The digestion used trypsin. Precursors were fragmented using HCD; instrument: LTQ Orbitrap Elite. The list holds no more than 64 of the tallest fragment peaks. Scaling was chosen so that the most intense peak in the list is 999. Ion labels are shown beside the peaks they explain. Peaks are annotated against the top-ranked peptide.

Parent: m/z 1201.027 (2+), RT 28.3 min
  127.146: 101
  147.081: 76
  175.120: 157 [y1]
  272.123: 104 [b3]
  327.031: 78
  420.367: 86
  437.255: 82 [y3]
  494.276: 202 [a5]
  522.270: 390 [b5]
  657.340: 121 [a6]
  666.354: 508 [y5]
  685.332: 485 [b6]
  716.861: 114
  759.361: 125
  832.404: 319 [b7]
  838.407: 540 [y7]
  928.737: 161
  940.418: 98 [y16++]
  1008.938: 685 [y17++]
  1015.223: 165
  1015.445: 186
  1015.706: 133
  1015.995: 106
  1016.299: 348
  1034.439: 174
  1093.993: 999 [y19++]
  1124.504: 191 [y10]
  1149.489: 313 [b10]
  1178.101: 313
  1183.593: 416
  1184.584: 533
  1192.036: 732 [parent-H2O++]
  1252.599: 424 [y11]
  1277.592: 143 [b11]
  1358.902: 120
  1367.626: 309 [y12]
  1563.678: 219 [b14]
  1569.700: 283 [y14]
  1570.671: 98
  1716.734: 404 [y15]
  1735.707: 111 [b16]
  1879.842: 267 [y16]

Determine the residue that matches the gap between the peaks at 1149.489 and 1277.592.
Subtraction gives 128.103, which matches the residue mass of lysine (K) (128.095).

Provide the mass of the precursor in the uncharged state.
2400.039 Da, obtained as 2 × (m/z − 1.00728).

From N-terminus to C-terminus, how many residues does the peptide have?
21 residues long.

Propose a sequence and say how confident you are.
VDGLHYFSDDKGNDGDQTYVR
Confidence: 0.90

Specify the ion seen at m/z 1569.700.
Assignment for m/z 1569.700: y14, i.e. the last 14 residues (SDDKGNDGDQTYVR), charge 1+.

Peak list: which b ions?
b3, b5, b6, b7, b10, b11, b14 and b16.

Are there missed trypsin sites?
Total missed: 1 (after K11).